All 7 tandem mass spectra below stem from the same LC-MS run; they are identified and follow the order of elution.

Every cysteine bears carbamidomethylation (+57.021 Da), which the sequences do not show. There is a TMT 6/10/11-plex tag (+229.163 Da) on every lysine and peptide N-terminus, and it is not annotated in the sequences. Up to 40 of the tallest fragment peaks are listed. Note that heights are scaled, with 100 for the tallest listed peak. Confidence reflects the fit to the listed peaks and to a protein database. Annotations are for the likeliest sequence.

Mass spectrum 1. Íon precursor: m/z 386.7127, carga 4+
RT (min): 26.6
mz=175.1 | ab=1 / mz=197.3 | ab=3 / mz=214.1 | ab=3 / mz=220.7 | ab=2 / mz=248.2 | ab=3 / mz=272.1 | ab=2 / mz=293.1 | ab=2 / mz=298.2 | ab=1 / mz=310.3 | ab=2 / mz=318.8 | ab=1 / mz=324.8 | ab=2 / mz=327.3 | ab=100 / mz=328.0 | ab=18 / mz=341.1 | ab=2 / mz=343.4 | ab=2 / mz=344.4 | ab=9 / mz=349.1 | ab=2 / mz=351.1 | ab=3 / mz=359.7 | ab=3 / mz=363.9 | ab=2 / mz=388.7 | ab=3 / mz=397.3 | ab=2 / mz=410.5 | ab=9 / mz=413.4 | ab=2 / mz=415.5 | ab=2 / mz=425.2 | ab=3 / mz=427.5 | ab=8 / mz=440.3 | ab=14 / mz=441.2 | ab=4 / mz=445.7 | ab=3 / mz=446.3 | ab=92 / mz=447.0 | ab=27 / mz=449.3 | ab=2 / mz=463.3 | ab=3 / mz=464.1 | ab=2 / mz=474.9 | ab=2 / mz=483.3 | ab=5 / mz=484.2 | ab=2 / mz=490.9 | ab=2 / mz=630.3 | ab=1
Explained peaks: y2 at 272.1, y4 at 440.3, y6^2+ at 327.3, b5^2+ at 388.7, b6^2+ at 446.3, b7^2+ at 474.9, b3-17 at 483.3, y4 isotope at 441.2, b3-17 isotope at 484.2
Potential peptides:
1. RGGFEDGRPAPR: 0.99
PTMs: only the fixed ones | Precursor error: -0.1 ppm | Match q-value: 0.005

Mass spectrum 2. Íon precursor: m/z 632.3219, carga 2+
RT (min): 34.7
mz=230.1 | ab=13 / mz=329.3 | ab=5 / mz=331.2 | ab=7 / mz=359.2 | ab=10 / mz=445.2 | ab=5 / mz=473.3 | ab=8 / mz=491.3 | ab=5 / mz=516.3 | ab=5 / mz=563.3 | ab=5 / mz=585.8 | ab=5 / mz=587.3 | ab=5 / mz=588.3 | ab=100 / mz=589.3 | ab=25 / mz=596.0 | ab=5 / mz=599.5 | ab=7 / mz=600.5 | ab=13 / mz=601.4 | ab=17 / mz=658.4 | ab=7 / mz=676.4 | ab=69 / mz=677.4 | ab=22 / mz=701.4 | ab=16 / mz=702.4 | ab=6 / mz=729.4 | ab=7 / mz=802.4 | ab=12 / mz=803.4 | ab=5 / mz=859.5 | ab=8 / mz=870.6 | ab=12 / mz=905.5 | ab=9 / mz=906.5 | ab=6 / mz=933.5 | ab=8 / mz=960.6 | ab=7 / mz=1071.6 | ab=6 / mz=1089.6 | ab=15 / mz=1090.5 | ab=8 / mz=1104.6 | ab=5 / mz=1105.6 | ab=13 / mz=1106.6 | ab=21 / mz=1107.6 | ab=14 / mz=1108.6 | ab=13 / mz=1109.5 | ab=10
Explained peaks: y5 at 563.3, y6 at 676.4, y8 at 905.5, b1 at 359.2, b2 at 473.3, b3 at 588.3, b4 at 701.4, b5 at 802.4, b6 at 859.5, b7 at 960.6, b8 at 1089.6, y6-18 at 658.4, b8-18 at 1071.6, a1 at 331.2, b3 isotope at 589.3, y6 isotope at 677.4, b4 isotope at 702.4, b5 isotope at 803.4, y8 isotope at 906.5, b8 isotope at 1090.5
Potential peptides:
1. ENDLTGTER: 0.99
PTMs: only the fixed ones | Precursor error: -1.0 ppm | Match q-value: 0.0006

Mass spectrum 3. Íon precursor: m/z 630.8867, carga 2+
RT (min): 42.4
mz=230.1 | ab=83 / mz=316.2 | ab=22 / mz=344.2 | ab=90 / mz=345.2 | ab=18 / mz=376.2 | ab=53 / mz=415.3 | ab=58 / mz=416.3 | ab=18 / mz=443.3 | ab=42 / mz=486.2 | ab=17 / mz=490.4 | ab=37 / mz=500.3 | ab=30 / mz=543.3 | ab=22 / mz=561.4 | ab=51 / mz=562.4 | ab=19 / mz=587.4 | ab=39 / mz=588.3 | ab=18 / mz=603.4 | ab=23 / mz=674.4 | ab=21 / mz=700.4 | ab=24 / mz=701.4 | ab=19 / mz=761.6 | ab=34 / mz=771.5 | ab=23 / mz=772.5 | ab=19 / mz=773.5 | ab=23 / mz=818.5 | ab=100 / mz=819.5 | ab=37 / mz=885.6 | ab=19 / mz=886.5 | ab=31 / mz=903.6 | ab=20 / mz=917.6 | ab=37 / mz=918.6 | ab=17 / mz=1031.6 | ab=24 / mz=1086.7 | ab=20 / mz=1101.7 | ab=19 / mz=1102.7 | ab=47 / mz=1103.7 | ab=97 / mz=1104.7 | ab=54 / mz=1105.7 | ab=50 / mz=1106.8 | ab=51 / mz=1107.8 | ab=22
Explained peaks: y1 at 376.2, y2 at 490.4, y3 at 561.4, y4 at 674.4, y5 at 761.6, y6 at 818.5, y7 at 917.6, b1 at 344.2, b2 at 443.3, b3 at 500.3, b4 at 587.4, b5 at 700.4, b6 at 771.5, b7 at 885.6, y3-18 at 543.3, a1 at 316.2, a2 at 415.3, y3 isotope at 562.4, b4 isotope at 588.3, y6 isotope at 819.5, y7 isotope at 918.6
Potential peptides:
1. NVGSLANK: 0.99
PTMs: only the fixed ones | Precursor error: -1.2 ppm | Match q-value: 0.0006

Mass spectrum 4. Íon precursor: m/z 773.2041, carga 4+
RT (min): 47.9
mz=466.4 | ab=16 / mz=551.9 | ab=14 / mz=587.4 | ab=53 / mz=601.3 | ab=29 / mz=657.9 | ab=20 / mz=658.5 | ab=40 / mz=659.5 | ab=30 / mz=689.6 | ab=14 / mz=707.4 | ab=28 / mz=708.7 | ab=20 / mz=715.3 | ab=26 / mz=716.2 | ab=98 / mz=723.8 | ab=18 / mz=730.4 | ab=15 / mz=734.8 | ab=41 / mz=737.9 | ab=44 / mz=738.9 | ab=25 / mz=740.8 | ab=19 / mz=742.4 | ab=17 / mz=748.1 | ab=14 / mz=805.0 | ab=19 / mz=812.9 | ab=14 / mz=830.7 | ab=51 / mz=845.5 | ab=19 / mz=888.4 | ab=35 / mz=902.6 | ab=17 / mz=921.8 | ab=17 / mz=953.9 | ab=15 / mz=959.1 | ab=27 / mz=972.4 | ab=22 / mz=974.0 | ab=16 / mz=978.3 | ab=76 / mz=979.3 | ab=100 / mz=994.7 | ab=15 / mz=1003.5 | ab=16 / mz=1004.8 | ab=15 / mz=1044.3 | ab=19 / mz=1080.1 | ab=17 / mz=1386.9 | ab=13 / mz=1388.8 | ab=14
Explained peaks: y5 at 1003.5, y6^2+ at 551.9, y7^2+ at 587.4, y10^2+ at 737.9, y12^2+ at 830.7, y13^2+ at 888.4, b9^2+ at 658.5, b10^2+ at 716.2, b15^2+ at 959.1, b16^2+ at 994.7, b17^2+ at 1044.3, b18^2+ at 1080.1
Potential peptides:
1. VGAVVTKSDDVSNADAVAAQKK: 0.99
PTMs: only the fixed ones | Precursor error: -1.0 ppm | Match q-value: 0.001

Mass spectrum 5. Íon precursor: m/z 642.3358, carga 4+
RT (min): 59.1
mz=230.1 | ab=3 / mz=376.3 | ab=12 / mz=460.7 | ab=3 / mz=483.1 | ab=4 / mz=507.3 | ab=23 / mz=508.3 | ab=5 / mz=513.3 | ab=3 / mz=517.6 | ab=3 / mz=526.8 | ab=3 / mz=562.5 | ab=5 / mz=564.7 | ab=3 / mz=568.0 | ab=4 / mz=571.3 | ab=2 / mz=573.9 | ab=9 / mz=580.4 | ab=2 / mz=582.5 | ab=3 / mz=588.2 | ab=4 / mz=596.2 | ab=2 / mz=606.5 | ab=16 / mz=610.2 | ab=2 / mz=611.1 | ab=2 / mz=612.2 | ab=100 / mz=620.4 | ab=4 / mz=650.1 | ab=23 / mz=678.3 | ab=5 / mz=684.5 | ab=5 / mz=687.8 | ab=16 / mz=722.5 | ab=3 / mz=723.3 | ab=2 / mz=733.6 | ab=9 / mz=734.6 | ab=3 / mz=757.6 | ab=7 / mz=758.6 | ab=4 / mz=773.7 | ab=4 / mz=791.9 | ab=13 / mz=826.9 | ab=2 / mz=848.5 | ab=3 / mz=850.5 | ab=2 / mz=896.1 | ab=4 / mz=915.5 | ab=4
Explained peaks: y1 at 376.3, y2 at 507.3, y3 at 620.4, y4 at 733.6, y5 at 848.5, y10^2+ at 722.5, b3 at 571.3, b7 at 915.5, b8^2+ at 526.8, b9^2+ at 562.5, b11^2+ at 684.5, b13^2+ at 791.9, b14^3+ at 573.9, b15^3+ at 612.2, b16^3+ at 650.1, y2 isotope at 508.3, y4 isotope at 734.6
Potential peptides:
1. DILGEASHADEVDHDLLMK: 0.99
PTMs: only the fixed ones | Precursor error: -0.4 ppm | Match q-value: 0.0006

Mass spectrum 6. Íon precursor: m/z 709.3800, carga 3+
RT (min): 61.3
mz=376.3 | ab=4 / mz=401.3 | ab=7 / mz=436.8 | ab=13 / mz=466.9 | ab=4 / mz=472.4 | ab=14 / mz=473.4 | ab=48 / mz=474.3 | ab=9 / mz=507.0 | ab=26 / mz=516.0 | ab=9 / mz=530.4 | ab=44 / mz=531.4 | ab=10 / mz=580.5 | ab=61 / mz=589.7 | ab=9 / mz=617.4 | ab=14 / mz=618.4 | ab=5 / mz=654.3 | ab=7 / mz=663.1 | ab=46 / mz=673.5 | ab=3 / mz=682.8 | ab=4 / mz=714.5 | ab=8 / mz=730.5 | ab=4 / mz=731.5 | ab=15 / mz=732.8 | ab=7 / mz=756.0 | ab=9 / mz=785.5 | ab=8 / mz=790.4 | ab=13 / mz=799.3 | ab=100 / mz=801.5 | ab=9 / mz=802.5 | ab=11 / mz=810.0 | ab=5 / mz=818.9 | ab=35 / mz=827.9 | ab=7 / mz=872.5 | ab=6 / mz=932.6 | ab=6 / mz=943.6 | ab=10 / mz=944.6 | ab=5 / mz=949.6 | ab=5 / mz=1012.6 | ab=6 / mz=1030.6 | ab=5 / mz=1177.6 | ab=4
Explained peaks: y1 at 376.3, y2 at 473.4, y3 at 530.4, y4 at 617.4, y5 at 731.5, y6 at 802.5, y7 at 949.6, b5 at 673.5, b6 at 730.5, b7 at 801.5, b8 at 872.5, b8^2+ at 436.8, b9 at 943.6, b9^2+ at 472.4, b10 at 1030.6, b10^2+ at 516.0, b11 at 1177.6, b11^2+ at 589.7, b12^2+ at 663.1, b15^2+ at 799.3, y5-17 at 714.5, y6-17 at 785.5, y7-17 at 932.6, b10-18 at 1012.6, b10-18^2+ at 507.0, b11-18^2+ at 580.5, y2 isotope at 474.3, y3 isotope at 531.4, y4 isotope at 618.4, b9 isotope at 944.6
Potential peptides:
1. VASDAGAAASFFANSGPK: 0.99
PTMs: only the fixed ones | Precursor error: -1.3 ppm | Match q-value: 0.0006

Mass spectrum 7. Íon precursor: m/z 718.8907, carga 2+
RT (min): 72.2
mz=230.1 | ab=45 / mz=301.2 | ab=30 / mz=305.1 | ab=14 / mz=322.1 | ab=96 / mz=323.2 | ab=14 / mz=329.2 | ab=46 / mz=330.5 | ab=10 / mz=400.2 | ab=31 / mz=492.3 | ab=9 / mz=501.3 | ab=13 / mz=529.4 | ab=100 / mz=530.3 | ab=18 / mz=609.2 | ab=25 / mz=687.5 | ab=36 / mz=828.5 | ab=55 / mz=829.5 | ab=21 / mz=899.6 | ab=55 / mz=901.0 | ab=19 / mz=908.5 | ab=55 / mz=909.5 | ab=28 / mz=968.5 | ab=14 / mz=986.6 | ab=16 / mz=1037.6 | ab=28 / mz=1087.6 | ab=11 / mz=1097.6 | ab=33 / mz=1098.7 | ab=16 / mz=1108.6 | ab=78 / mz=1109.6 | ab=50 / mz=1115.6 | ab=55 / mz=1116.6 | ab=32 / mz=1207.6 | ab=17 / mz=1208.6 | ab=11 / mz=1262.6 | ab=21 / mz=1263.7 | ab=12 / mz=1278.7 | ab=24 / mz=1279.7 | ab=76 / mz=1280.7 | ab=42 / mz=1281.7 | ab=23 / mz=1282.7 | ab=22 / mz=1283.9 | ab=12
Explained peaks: y2 at 322.1, y5 at 609.2, y7 at 908.5, y8 at 1037.6, y9 at 1108.6, b1 at 329.2, b2 at 400.2, b3 at 529.4, b5 at 828.5, b6 at 899.6, b7 at 986.6, b8 at 1115.6, b9 at 1262.6, b7-18 at 968.5, b8-18 at 1097.6, a1 at 301.2, a3 at 501.3, a8 at 1087.6, y5^2+ or y2-17 at 305.1, b3 isotope at 530.3, b5 isotope at 829.5, y7 isotope at 909.5, b8-18 isotope at 1098.7, y9 isotope at 1109.6, b8 isotope at 1116.6, b9 isotope at 1263.7
Potential peptides:
1. VAEWIASEFR: 0.99
PTMs: only the fixed ones | Precursor error: +0.4 ppm | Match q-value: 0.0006

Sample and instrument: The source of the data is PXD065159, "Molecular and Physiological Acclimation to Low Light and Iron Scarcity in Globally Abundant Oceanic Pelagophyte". Sample: Pelagomonas calceolata. Experimental condition: strain: CCMP1756; material: cells; medium: Aquil synthetic seawater; mixed conditions: iron replete, deplete and resupply at high and low light, day and night, plus pooled reference; fraction: 4. Peptides were generated by digestion with trypsin. Acquisition: CID on LTQ Orbitrap Velos. MS2 resolution: low (0.5 m/z tolerance).